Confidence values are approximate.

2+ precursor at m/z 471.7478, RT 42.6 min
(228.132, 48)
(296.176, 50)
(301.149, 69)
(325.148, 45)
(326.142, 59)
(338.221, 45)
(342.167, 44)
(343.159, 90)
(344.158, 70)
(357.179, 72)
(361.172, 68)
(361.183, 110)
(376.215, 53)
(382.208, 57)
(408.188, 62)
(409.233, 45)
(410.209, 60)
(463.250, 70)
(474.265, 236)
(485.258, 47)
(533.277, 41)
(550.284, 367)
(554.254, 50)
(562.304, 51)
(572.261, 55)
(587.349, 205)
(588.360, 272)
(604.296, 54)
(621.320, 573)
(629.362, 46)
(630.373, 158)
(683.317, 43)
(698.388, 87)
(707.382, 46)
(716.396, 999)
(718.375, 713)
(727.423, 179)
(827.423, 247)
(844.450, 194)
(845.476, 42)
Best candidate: [Gln->pyro-Glu]-QLPASSTQK (confidence 99%)
Calculated monoisotopic mass: 941.4818 Da; Mass error: -0.8 ppm; Matched intensity: 33%; Bonds covered: 5 of 8; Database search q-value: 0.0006; From protein: MICOS complex subunit mic10 (mic10, Q9HFF0); Position in protein: 76-84; Protein's organism: Schizosaccharomyces pombe
Assignments:
mz,ion
376.215,y3
463.250,y4
550.284,y5
621.320,y6
718.375,y7
604.296,y6-17
343.159,int. PASS

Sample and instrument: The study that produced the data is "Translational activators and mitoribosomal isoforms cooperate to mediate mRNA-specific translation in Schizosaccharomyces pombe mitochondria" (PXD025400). Source organism: Schizosaccharomyces pombe 927. Experimental condition: material: mitochondria; extract: anti-cMyc immunoprecipitate. Proteolytic enzyme: trypsin. Data were collected on timsTOF Pro.